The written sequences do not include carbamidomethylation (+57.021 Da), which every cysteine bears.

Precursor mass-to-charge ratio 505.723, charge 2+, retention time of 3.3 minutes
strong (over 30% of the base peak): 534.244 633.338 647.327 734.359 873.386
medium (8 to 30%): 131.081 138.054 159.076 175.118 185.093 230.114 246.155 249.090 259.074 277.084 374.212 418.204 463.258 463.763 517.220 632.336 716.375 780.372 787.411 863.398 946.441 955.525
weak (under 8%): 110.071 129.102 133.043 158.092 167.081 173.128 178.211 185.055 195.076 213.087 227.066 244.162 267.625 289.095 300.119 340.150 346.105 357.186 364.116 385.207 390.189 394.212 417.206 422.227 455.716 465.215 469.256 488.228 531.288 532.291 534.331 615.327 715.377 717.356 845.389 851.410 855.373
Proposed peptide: M[Oxidation]ESICQAR, probability 99%
Calculated monoisotopic mass: 1009.4321 Da; Intensity explained: 49%; Measured neutral mass: 1009.431 Da; Stretches of unproven order: none
Ion assignments:
* 734.359 = y6
* 534.244 = y4
* 647.327 = y5
* 863.398 = y7
* 249.090 = a2
* 277.084 = b2
* 175.118 = y1
* 374.212 = y3
* 246.155 = y2
* 259.074 = b2-H2O
* 517.220 = y4-NH3
* 133.043 = imm C(cam)
* 289.095 = int. CQ
* 213.087 = b2-CH4SO
* 845.389 = y7-H2O
* 364.116 = b3
* 267.625 = y4^2
* 357.186 = y3-NH3
* 346.105 = b3-H2O
* 300.119 = b3-CH4SO
* 158.092 = y1-NH3
Likely interfering peptide: SAAM[Oxidation]TLNER [z=2] - b2 159.076, b3 230.114, y3 418.204, y4 531.288, y5 632.336

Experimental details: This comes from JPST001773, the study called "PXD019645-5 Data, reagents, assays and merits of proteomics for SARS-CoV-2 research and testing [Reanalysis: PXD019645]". Cell lysate digested and fractionated offline (about 48 fractions); fractions analysed by LC-MS/MS on an Orbitrap Fusion Lumos, processed with MaxQuant. The protease here was trypsin. Instrument for these spectra: Orbitrap Fusion Lumos.